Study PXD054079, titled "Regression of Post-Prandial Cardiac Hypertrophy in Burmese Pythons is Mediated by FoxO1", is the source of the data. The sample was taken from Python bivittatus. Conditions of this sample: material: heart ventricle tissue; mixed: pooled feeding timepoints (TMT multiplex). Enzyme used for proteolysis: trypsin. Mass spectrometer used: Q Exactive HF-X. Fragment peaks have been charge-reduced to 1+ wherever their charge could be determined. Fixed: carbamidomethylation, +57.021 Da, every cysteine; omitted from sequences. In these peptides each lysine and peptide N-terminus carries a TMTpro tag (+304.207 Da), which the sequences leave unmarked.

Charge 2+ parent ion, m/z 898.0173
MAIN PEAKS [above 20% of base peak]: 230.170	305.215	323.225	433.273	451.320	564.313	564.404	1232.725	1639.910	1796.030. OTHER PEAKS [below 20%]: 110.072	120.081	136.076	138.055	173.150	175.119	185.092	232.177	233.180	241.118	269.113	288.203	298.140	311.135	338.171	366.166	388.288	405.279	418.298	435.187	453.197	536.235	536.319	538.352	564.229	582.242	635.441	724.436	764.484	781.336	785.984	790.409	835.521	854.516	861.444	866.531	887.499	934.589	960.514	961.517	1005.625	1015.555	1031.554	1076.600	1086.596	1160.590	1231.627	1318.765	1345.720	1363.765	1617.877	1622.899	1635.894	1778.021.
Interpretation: QMPEAVAEALK
Estimated confidence: 0.99
Other candidates: none
Mods: only the fixed ones; Calculated monoisotopic mass: 1794.0207 Da; Error: -0.3 ppm; Explained intensity: 37%; Cleavages seen: 9 of 10; Protein match: NADPH-dependent diflavin oxidoreductase 1 (NDOR1, A0A9F5ILT5); Precursor neutral mass: 1794.020 Da; Stretches of unproven order: P3-E4
Ions assigned:
| m/z | ion |
|---|---|
| 298.14 | int. PEA |
| 305.22 | tag ion |
| 405.28 | a1 |
| 433.27 | b1 |
| 451.32 | y1 |
| 536.32 | a2 |
| 564.31 | b2 |
| 564.40 | y2 |
| 635.44 | y3 |
| 764.48 | y4 |
| 790.41 | b4 |
| 835.52 | y5 |
| 861.44 | b5 |
| 934.59 | y6 |
| 960.51 | b6 |
| 1005.63 | y7 |
| 1031.55 | b7 |
| 1160.59 | b8 |
| 1231.63 | b9 |